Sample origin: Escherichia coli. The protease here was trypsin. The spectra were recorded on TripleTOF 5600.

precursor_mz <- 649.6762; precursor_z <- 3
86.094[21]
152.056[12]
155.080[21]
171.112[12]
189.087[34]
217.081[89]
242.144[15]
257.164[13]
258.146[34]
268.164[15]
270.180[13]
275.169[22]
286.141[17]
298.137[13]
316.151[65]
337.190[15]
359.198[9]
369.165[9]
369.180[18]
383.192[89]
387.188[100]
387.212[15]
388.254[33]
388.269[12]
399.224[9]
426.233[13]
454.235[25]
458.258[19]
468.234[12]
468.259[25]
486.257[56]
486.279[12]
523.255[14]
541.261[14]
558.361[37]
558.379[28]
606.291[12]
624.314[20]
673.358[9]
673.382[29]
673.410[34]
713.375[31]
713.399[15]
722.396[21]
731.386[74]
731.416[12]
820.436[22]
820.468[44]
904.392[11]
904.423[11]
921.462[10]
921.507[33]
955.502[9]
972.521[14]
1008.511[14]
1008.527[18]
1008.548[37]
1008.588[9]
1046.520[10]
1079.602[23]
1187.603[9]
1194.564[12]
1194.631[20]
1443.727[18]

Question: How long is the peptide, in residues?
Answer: 19 amino acid residues.

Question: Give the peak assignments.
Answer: y2 at 275.169, y3 at 388.254, y5 at 558.361, y6 at 673.382, y7 at 820.468, y8 at 921.507, y9 at 1008.527, y14++ at 731.386, b2 at 217.081, b3 at 316.151, b4 at 387.188, b5 at 486.257, y2-NH3 at 258.146, y14-H2O at 1443.727, b3-H2O at 298.137, b4-H2O at 369.180, b10-H2O at 921.462, b11-H2O at 1008.511, a2 at 189.087, a5 at 458.258, PG internal at 155.080, VA internal at 171.112, AVP internal at 268.164, VAV internal at 270.180, GID internal at 286.141, PGID internal at 383.192, EVAV internal at 399.224, PGIDAS internal at 541.261, imm L/I at 86.094

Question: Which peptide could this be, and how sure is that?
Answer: SEVAVPGIDASTFDGIIQK (confidence 99%)

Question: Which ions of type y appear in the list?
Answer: y2, y3, y5, y6, y7, y8, y9 and y14.

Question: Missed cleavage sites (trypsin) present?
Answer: Count: 0.